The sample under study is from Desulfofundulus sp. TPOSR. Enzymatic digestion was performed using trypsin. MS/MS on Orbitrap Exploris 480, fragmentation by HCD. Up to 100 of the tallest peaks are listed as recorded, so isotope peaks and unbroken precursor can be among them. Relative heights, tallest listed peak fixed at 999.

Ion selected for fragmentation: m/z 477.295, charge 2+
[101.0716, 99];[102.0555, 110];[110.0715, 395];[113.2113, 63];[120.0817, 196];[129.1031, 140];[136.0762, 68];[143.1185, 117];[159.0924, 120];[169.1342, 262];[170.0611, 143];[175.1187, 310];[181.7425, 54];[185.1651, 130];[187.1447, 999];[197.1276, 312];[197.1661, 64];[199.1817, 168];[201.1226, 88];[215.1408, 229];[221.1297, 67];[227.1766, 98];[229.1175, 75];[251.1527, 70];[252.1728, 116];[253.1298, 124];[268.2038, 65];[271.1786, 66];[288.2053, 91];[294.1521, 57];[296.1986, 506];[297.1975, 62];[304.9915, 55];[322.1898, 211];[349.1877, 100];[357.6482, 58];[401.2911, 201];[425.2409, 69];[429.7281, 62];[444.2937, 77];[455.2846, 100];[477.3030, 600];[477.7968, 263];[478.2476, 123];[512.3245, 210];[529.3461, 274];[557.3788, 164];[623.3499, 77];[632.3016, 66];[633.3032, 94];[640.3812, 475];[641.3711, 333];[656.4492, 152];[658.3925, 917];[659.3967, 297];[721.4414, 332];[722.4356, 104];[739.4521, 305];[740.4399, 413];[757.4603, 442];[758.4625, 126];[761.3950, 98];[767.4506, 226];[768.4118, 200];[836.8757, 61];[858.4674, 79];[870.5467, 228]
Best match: T(-18.01)LVEQLIR
Conf.: 90%
Other contenders: none in contention
Formula: C43H76N12O12 | Theoretical neutral mass: 952.5706 Da | Matched intensity: 50% | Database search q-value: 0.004 | Measured neutral mass: 952.575 Da
Peak annotations: 175.12 = y1, 288.21 = y2, 401.29 = y3, 529.35 = y4, 658.39 = y5, 757.46 = y6, 870.55 = y7, 197.13 = b2, 296.20 = b3, 425.24 = b4, 271.18 = y2-NH3, 512.32 = y4-NH3, 640.38 = y5-H2O, 641.37 = y5-NH3, 739.45 = y6-H2O, 740.44 = y6-NH3, 169.13 = a2, 268.20 = a3, 199.18 = LI-CO internal, 201.12 = VE-CO internal, 227.18 = LI internal, 229.12 = VE internal, 101.07 = immonium Q, 102.06 = immonium E, 659.40 = y5+i, 758.46 = y6+i